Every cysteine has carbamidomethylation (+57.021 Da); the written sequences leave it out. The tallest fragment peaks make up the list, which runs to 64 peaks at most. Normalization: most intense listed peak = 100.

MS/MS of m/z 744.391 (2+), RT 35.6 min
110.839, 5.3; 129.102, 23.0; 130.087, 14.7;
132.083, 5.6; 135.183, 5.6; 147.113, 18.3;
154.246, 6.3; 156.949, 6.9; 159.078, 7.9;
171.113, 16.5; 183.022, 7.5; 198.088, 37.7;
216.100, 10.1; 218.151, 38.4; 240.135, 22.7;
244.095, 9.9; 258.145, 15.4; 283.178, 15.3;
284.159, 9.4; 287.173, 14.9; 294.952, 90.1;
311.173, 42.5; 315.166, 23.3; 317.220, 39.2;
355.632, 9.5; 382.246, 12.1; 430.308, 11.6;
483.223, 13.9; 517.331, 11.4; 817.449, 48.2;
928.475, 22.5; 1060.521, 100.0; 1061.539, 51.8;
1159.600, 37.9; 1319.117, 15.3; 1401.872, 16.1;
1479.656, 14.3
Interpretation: IGSAVDQGNESIVAK
Estimated probability: 99%
Monoisotopic mass: 1486.7627 Da | Backbone bonds with an ion: 10 of 14 | Protein's organism: Homo sapiens
Interpreted peaks:
mz,ion
1060.521,y10
817.449,y8
311.173,b4-18
317.220,y3
218.151,y2
1159.600,y11
198.088,int. GSA-18
315.166,int. GSAV
129.102,y1-18
240.135,b3-18
928.475,y9-17
147.113,y1
171.113,b2
258.145,b3
130.087,y1-17
430.308,y4
517.331,y5
216.100,int. GSA
244.095,int. DQ
159.078,int. SA

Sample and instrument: Organism(s): Homo sapiens. Fragmentation used: HCD.